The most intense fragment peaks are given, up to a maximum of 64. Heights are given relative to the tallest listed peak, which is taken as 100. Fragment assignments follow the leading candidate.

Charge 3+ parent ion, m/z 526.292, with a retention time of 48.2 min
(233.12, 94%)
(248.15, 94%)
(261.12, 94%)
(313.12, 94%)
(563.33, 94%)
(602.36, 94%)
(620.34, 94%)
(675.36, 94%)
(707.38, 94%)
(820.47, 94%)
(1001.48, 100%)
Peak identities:
  233.12 a2
  261.12 b2
  563.33 y5
  602.36 y11^2
  620.34 y6
  707.38 y13^2
  820.47 b7
Best hit: YPLIVFSHGLGAFR (0.90)
PTMs: none; Theoretical neutral mass: 1575.8562 Da; Explained intensity: 63%; Cleavages seen: 6 of 13; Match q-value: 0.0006; Species: Mus musculus; Measured neutral mass: 1575.854 Da; Residues the ladder does not order: I4-S7, L10-R14

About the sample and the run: Species sampled: Mus musculus. Experimental condition: strain: C57BL/6; material: secretome (conditioned medium) of spleen-derived macrophages; medium: RPMI with 1% penicillin-streptomycin (serum-free, 12 h conditioning). Protein cleavage by trypsin. The experiment used TripleTOF 6600 as its mass spectrometer.